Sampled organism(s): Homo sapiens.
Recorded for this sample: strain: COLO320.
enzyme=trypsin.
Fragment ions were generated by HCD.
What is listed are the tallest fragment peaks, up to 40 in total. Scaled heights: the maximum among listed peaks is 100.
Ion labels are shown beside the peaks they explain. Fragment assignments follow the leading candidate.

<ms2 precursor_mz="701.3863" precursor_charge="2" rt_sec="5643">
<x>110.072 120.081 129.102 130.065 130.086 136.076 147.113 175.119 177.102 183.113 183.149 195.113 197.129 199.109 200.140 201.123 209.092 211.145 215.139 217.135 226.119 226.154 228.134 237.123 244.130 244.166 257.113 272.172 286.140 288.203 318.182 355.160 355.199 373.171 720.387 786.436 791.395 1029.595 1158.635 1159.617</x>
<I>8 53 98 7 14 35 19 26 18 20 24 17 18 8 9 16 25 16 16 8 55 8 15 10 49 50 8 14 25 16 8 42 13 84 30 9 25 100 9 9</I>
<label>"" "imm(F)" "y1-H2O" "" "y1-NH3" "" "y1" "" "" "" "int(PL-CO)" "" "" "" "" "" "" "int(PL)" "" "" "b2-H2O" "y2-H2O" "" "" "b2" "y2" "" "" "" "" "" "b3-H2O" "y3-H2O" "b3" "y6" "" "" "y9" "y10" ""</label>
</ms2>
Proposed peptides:
#1 DKEPLVSFLEPK - 90%
Chemical formula: C65H104N14O20
Calculated mass: 1400.7551 Da
Mass error: +2.1 ppm
Source protein: Zinc finger homeobox protein 3 (ZFHX3, Q15911)
Position in protein: 332-343
Species: Homo sapiens
Order taken from the database: D1-K2, P4-V6, S7-E10